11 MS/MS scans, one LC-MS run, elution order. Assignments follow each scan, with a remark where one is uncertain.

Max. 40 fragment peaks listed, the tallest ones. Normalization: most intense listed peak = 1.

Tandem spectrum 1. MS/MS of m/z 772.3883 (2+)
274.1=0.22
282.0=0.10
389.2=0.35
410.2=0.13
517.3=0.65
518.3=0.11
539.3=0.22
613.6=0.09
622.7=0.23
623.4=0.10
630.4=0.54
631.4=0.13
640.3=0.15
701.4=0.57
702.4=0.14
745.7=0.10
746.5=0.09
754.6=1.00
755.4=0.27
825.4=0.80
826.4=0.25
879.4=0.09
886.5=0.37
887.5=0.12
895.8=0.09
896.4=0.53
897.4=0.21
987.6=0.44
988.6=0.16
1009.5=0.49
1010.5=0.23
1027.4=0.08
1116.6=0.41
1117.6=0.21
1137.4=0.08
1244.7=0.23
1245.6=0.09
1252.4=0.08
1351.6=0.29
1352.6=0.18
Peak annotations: 274.1 [y2 +VR], 389.2 [y3 +D], 517.3 [y4 +Q], 630.4 [y5 +L], 701.4 [y6 +A], 886.5 [y8 +NA], 987.6 [y9 +T], 1116.6 [y10 +E], 1244.7 [y11 +Q], 1027.4 [b9], 282.0 [b2-H2O], 410.2 [b3-H2O], 539.3 [b4-H2O], 640.3 [b5-H2O], 825.4 [b7-H2O], 896.4 [b8-H2O], 1009.5 [b9-H2O], 518.3 [y4 iso1], 631.4 [y5 iso1], 702.4 [y6 iso1], 887.5 [y8 iso1], 988.6 [y9 iso1], 1117.6 [y10 iso1], 1245.6 [y11 iso1]
Sequence: E[Carbamidomethyl]LQETNAALQDVR (confidence 0.50) or [Carbamidomethyl]-ELQETNAALQDVR (confidence 0.05)
These differ only in where the modification sits.

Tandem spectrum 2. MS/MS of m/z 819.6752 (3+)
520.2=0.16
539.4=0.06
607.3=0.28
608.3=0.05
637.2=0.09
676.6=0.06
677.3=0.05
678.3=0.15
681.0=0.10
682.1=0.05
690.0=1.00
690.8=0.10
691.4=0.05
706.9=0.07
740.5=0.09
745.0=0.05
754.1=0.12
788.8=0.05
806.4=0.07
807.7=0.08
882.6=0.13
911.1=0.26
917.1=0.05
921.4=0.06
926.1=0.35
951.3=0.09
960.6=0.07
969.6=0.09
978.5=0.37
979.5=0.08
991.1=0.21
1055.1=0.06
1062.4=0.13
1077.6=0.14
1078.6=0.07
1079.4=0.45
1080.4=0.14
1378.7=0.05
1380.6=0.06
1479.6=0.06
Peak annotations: 520.2 [y4], 607.3 [y5 +S], 678.3 [y6 +A], 806.4 [y7 +Q], 921.4 [y8 +D], 978.5 [y9 +G], 1077.6 [y10 +V], 539.4 [y10(2+)], 1378.7 [y13 +PGF], 690.0 [y13(2+)], 754.1 [y14(2+) +Q], 882.6 [y16(2+) +PC[Carbamidomethyl]], 911.1 [y17(2+) +G], 991.1 [y18(2+) +C[Carbamidomethyl]], 1055.1 [y19(2+) +Q], 637.2 [b5], 951.3 [b8 +GPC[Carbamidomethyl]], 1079.4 [b9 +Q], 1380.6 [b12 +PGF], 1479.6 [b13 +V], 740.5 [b13(2+)], 926.1 [b17(2+)], 969.6 [b18(2+) +S], 681.0 [y13-H2O(2+)], 745.0 [y14-H2O(2+)], 677.3 [b6-NH3], 1062.4 [b9-NH3], 917.1 [b17-H2O(2+)], 979.5 [y9 iso1], 1078.6 [y10 iso1], 1080.4 [b9 iso1]
Sequence: [Carbamidomethyl]-GSFQC[Carbamidomethyl]GPC[Carbamidomethyl]QPGFVGDQASGC[Carbamidomethyl]QR (confidence 0.55)

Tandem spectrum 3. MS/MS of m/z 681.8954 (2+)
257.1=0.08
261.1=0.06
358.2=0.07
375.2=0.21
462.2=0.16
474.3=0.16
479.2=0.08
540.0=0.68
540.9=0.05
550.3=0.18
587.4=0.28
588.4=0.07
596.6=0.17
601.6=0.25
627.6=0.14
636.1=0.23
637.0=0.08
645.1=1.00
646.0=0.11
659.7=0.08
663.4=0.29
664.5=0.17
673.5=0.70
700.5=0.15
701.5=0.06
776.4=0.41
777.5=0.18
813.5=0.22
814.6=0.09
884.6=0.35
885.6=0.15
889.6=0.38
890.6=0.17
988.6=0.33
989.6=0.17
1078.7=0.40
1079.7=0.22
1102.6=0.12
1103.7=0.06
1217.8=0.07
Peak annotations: none
Sequence: unassigned

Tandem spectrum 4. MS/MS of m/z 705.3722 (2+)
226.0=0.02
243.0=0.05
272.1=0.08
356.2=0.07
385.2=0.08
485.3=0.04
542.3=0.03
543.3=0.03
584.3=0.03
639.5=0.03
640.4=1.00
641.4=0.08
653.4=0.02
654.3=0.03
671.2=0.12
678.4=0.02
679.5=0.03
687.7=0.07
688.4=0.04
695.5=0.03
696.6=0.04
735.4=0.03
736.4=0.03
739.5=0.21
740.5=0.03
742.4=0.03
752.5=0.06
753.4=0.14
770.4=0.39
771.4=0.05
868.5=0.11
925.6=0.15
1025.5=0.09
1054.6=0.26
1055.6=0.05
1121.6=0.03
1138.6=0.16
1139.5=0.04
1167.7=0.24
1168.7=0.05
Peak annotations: 272.1 [y2 +PR], 385.2 [y3 +L], 543.3 [y5 +SA], 640.4 [y6 +P], 739.5 [y7 +V], 925.6 [y8 +E[Carbamidomethyl]], 1054.6 [y9 +E], 1167.7 [y10 +L], 584.3 [y10(2+)], 243.0 [b2 +NQ], 356.2 [b3 +L], 485.3 [b4 +E], 671.2 [b5 +E[Carbamidomethyl]], 770.4 [b6 +V], 1025.5 [b9 +PSA], 1138.6 [b10 +L], 226.0 [b2-NH3], 653.4 [b5-H2O], 654.3 [b5-NH3], 752.5 [b6-H2O], 753.4 [b6-NH3], 1121.6 [b10-NH3], 742.4 [a6], 696.6 [precursor-H2O(2+)], 641.4 [y6 iso1], 740.5 [y7 iso1], 771.4 [b6 iso1], 1055.6 [y9 iso1], 1139.5 [b10 iso1], 1168.7 [y10 iso1]
Sequence: NQLEE[Carbamidomethyl]VPSALPR (confidence 0.45) or NQLE[Carbamidomethyl]EVPSALPR (confidence 0.25)
These differ only in where the modification sits.

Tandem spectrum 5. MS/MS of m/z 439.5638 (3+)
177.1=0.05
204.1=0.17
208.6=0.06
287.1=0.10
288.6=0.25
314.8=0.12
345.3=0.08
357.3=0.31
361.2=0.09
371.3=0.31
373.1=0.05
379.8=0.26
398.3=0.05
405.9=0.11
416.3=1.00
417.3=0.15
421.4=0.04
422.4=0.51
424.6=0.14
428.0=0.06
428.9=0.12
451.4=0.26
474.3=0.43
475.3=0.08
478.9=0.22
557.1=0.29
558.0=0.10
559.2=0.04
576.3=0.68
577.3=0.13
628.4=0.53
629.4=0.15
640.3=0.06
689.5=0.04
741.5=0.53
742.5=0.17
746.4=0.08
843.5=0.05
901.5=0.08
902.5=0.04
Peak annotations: 204.1 [y2 +GK], 416.3 [y4 +PD], 208.6 [y4(2+)], 576.3 [y5 +C[Carbamidomethyl]], 288.6 [y5(2+)], 689.5 [y6 +L], 345.3 [y6(2+)], 746.4 [y7 +G], 843.5 [y8 +P], 422.4 [y8(2+)], 478.9 [y9(2+) +I], 361.2 [b2 +[Carbamidomethyl]-FR], 474.3 [b3 +I], 628.4 [b5 +PG], 314.8 [b5(2+)], 741.5 [b6 +L], 371.3 [b6(2+)], 901.5 [b7 +C[Carbamidomethyl]], 451.4 [b7(2+)], 398.3 [y4-H2O], 559.2 [y5-NH3], 177.1 [a1], 557.1 [y10(2+) or b9(2+)], 417.3 [y4 iso1], 475.3 [b3 iso1], 577.3 [y5 iso1], 629.4 [b5 iso1], 742.5 [b6 iso1], 902.5 [b7 iso1]
Sequence: [Carbamidomethyl]-FRIPGLC[Carbamidomethyl]PDGK (confidence 0.65)

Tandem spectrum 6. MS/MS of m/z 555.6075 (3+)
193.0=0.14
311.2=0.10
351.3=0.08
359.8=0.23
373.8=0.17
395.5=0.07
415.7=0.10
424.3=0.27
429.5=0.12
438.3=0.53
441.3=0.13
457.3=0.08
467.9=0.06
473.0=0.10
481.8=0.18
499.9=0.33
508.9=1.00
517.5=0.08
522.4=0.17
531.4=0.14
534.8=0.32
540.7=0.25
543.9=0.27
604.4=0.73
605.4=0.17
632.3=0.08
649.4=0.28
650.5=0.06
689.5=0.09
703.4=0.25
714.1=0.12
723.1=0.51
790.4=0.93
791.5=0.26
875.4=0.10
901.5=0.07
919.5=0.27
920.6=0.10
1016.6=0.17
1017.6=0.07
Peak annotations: 441.3 [y3 +FFK], 604.4 [y4 +Y], 703.4 [y5 +V], 790.4 [y6 +S], 919.5 [y7 +E], 1016.6 [y8 +P], 508.9 [y8(2+)], 723.1 [y11(2+) +KNW], 649.4 [b4], 373.8 [b5(2+) +P], 875.4 [b6 +E], 438.3 [b6(2+)], 481.8 [b7(2+) +S], 531.4 [b8(2+) +V], 424.3 [y3-NH3], 901.5 [y7-H2O], 499.9 [y8-H2O(2+)], 714.1 [y11-H2O(2+)], 632.3 [b4-NH3], 429.5 [b6-H2O(2+)], 473.0 [b7-H2O(2+)], 522.4 [b8-H2O(2+)], 193.0 [a1], 605.4 [y4 iso1], 650.5 [b4 iso1], 791.5 [y6 iso1], 920.6 [y7 iso1], 1017.6 [y8 iso1]
Sequence: [Carbamidomethyl]-YKNWPESVYFFK (confidence 0.80)

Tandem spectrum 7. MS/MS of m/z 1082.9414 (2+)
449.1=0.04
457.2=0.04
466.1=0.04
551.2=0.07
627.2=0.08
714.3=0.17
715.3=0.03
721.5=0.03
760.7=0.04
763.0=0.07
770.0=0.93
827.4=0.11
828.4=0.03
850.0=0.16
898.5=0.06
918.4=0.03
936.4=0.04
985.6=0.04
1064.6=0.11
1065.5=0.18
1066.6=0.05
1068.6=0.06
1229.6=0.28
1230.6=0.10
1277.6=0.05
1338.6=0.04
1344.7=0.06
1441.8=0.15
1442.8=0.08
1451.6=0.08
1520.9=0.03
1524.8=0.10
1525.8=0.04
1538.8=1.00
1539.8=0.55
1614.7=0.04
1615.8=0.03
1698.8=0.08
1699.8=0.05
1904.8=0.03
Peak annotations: none
Sequence: no peptide assigned

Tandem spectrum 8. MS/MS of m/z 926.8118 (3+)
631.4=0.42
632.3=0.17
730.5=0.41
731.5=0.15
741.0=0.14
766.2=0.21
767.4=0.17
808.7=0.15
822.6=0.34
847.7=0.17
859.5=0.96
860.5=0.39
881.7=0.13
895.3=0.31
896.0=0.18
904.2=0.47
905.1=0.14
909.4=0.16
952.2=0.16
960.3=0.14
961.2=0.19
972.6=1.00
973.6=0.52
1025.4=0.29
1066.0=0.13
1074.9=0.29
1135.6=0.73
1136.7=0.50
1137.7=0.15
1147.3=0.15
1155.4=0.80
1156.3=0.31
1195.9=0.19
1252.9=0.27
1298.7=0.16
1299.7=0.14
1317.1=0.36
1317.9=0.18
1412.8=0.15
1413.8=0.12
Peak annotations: 631.4 [y5], 730.5 [y6 +V], 859.5 [y7 +E], 972.6 [y8 +L], 1135.6 [y9 +Y], 1298.7 [y10 +Y], 1412.8 [y11 +N], 1155.4 [y19(2+)], 881.7 [b8], 741.0 [b13(2+)], 822.6 [b14(2+) +Y], 904.2 [b15(2+) +Y], 960.3 [b16(2+) +L], 1025.4 [b17(2+) +E], 1074.9 [b18(2+) +V], 1195.9 [b20(2+) +NQ], 1317.1 [b22(2+) +LE], 632.3 [y5 iso1], 731.5 [y6 iso1], 860.5 [y7 iso1], 973.6 [y8 iso1], 1136.7 [y9 iso1], 1299.7 [y10 iso1], 1413.8 [y11 iso1]
Sequence: LKNIPTVN[Deamidated]ENLENYYLEVNQLEK (confidence 0.35) or LKN[Deamidated]IPTVNENLENYYLEVNQLEK (confidence 0.30) or LKNIPTVNEN[Deamidated]LENYYLEVNQLEK (confidence 0.15) or LKNIPTVNENLEN[Deamidated]YYLEVNQLEK (confidence 0.10)
These differ only in where the modification sits.

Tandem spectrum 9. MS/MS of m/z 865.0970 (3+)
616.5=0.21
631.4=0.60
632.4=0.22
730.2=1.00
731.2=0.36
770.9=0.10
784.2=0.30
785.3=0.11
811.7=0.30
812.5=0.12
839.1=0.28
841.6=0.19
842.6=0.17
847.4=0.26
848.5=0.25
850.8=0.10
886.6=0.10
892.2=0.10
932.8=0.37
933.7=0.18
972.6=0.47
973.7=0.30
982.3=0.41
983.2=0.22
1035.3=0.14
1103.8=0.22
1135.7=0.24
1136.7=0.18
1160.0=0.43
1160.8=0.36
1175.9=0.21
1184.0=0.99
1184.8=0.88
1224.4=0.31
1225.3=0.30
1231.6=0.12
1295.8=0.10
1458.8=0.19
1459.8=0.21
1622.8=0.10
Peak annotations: 631.4 [y5], 972.6 [y8 +LEV], 1135.7 [y9 +Y], 1295.8 [b11], 1458.8 [b12 +Y], 811.7 [b13(2+) +Y], 932.8 [b15(2+) +LE], 982.3 [b16(2+) +V], 1160.0 [b19(2+) +NQL], 1224.4 [b20(2+) +E], 841.6 [y7-H2O], 730.2 [b12(2+) or y6], 632.4 [y5 iso1], 973.7 [y8 iso1], 1136.7 [y9 iso1], 1459.8 [b12 iso1]
Sequence: [Carbamidomethyl]-NIPTVNENLENYYLEVNQLEK (confidence 0.20) or NIPTVNE[Carbamidomethyl]NLENYYLEVNQLEK (confidence 0.10) or NIPTVNENLE[Carbamidomethyl]NYYLEVNQLEK (confidence 0.10)
These differ only in where the modification sits.

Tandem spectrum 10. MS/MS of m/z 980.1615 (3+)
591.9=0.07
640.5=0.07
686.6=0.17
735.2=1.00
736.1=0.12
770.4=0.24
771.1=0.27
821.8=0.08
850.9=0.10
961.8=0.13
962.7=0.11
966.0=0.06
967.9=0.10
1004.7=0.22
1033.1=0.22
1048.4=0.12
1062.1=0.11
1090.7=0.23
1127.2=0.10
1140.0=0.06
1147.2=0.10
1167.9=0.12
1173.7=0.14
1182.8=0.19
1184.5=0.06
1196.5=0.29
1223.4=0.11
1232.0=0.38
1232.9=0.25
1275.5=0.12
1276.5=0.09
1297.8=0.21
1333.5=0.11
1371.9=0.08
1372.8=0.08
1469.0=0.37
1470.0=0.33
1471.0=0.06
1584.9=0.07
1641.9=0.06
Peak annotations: 686.6 [y6], 1182.8 [y10], 591.9 [y10(2+)], 1297.8 [y11 +D], 770.4 [y13(2+) +QI], 1033.1 [y18(2+)], 1090.7 [y19(2+) +D], 1147.2 [y20(2+) +L], 1641.9 [b15], 821.8 [b15(2+)], 1127.2 [b20(2+)], 640.5 [y11-H2O(2+)], 1167.9 [b21-H2O(2+)]
Sequence: AFQTVVLDPE[Carbamidomethyl]GDAQIDPNWVVLNQGR (confidence 0.15) or [Carbamidomethyl]-AFQTVVLDPEGDAQIDPNWVVLNQGR (confidence 0.10) or AFQTVVLDPEGD[Carbamidomethyl]AQIDPNWVVLNQGR (confidence 0.05) or AFQTVVLD[Carbamidomethyl]PEGDAQIDPNWVVLNQGR (confidence 0.05)
These differ only in where the modification sits.

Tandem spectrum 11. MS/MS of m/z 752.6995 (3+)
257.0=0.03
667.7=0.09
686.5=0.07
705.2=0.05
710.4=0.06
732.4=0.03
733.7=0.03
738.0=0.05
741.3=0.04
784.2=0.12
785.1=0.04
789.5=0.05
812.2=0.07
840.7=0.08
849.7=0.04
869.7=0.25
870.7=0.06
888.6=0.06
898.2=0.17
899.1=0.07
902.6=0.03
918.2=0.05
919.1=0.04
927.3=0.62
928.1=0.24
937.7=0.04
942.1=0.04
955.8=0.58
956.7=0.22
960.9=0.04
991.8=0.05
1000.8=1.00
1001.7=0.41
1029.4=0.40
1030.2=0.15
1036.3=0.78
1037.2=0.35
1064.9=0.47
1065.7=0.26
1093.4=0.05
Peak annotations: 789.5 [y6], 902.6 [y7 +L], 705.2 [y11(2+)], 812.2 [y13(2+) +LT], 869.7 [y14(2+) +D], 927.3 [y15(2+) +D], 1000.8 [y16(2+) +F], 667.7 [y16(3+)], 1036.3 [y17(2+) +A], 1064.9 [y18(2+) +G]
Sequence: [Carbamidomethyl]-AGAFDDLTELTYLYLDHNK (confidence 0.40) or AGAFDDLTE[Carbamidomethyl]LTYLYLDHNK (confidence 0.25)
These differ only in where the modification sits.

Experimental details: Material from Homo sapiens was analysed. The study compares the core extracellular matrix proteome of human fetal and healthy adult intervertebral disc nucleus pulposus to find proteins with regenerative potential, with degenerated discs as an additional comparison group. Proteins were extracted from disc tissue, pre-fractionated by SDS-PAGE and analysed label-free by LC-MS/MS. The sample: material: nucleus pulposus tissue; extract: total protein (RIPA and 2% SDS), SDS-PAGE pre-fractionated. The sample was digested using trypsin. MS/MS on LTQ Orbitrap Velos, fragmentation by CID. Expect fragment mass errors of up to 0.5 m/z.